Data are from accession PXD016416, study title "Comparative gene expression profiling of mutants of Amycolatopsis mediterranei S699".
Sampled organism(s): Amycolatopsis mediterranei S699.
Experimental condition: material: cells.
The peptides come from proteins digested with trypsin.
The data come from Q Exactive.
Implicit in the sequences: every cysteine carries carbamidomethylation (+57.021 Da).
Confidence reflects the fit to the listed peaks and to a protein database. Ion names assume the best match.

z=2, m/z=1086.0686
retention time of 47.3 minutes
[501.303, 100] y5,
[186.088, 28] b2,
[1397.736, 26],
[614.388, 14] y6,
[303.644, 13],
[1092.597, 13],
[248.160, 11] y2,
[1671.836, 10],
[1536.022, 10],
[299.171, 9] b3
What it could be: {"GQLQAEFSFANVHQIPGVTK": 0.90}
Monoisotopic mass: 2170.1171 Da; Precursor mass error: +2.6 ppm; Intensity explained: 69%; Backbone bonds with an ion: 5 of 19; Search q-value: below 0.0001; Taxon: Amycolatopsis mediterranei; Order taken from the database: G1-Q2, Q4-Q14, P16-V18, T19-K20